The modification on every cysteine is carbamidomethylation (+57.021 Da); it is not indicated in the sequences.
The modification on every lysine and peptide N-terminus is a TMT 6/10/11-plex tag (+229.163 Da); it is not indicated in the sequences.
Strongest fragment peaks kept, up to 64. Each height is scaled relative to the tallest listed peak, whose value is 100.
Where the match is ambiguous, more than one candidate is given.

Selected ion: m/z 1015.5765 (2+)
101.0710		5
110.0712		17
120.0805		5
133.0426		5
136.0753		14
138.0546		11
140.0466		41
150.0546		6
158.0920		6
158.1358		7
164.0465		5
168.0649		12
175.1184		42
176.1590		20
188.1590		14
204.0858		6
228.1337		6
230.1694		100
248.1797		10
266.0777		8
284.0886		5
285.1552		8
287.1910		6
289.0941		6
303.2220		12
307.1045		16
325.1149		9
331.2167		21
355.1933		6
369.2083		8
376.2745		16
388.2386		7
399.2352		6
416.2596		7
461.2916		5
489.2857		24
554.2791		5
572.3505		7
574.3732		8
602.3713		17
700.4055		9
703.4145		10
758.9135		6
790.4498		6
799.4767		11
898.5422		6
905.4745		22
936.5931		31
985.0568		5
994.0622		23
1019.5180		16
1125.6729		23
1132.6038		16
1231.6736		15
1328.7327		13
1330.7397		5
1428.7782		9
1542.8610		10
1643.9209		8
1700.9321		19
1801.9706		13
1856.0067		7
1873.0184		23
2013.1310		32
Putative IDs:
1) TGTLTSDNLVVQGVAGIR | 99%
Calculated mass: 2029.1371 Da | Error: +0.7 ppm | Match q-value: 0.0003 | Source protein: Manganese-transporting ATPase 13A1 (NEMVEDRAFT_v1g94425, A7RV60) | Location: 494-511 | Species: Nematostella vectensis | Residues the ladder does not order: G13-V14, A15-I17
Peak annotations:
imm(Q) 101.07
y1-NH3 158.09
y1 175.12
internal GVA 228.13
whole tag 230.17
internal VQG 285.16
a1 303.22
b1 331.22
b2 388.24
y4-NH3 399.24
y4 416.26
a3 461.29
b3 489.29
y6 572.35
a4 574.37
b4 602.37
y7 700.41
b5 703.41
b6 790.45
y8 799.48
y9 898.54
b7 905.47
b8 1019.52
y11 1125.67
b9 1132.60
b10 1231.67
b11 1330.74
y14 1428.78

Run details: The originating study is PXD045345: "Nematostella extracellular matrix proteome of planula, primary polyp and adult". The sample derives from Nematostella vectensis. Sample details: material: decellularized mesoglea (extracellular matrix). Proteolysis: trypsin. Recorded on Q Exactive.